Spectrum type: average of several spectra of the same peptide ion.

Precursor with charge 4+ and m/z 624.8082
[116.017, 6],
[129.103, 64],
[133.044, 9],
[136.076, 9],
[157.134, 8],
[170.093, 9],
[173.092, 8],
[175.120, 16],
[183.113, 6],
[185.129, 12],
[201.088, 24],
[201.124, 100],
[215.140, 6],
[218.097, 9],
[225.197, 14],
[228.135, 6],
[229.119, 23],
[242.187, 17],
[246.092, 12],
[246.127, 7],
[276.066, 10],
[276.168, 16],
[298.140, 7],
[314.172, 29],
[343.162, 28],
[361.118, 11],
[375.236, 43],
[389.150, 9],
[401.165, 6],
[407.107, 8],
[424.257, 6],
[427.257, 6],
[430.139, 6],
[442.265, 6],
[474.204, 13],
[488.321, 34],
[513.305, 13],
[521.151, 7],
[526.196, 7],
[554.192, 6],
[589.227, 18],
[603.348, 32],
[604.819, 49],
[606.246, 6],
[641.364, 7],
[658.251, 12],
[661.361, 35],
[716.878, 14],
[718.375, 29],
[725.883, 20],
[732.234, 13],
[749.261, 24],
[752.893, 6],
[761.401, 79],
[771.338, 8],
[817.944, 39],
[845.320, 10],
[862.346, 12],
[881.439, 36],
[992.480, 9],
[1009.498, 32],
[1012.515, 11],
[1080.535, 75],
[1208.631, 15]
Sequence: DLNMDC[Carbamidomethyl]IIAEIKAQYDDIVTR, probability 0.99
Modified residues: carbamidomethylation on C6
Molecular formula: C106H174N28O37S2
Calculated mass: 2495.2036 Da
Share of listed intensity explained: 83%
Bond coverage: 19 of 20
Residues the ladder does not order: D1-L2
What each peak is:
133.04 → immonium C(cam)
136.08 → immonium Y
157.13 → int IA-CO
173.09 → int AE-CO
175.12 → y1
185.13 → int IA
201.09 → int AE
201.12 → a2
218.10 → int NM-CO
228.14 → int LN
229.12 → b2
242.19 → int IK
246.09 → int NM
276.07 → int DC[Carbamidomethyl]
276.17 → y2
314.17 → int IAE
343.16 → b3
361.12 → int NMD
375.24 → y3
389.15 → int DC[Carbamidomethyl]I
407.11 → int MDC[Carbamidomethyl]
427.26 → int IIAE
442.27 → int AEIK
474.20 → b4
488.32 → y4
521.15 → int NMDC[Carbamidomethyl]
589.23 → b5
603.35 → y5
604.82 → y10++
661.36 → y11++
716.88 → y12-H2O++
718.38 → y6
725.88 → y12++
732.23 → b6-NH3
749.26 → b6
752.89 → y13-NH3++
761.40 → y13++
817.94 → y14++
845.32 → b7-NH3
862.35 → b7
881.44 → y7
992.48 → y8-NH3
1009.50 → y8
1080.54 → y9
1208.63 → y10

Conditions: Sample species: Homo sapiens. Spectra were acquired by HCD fragmentation.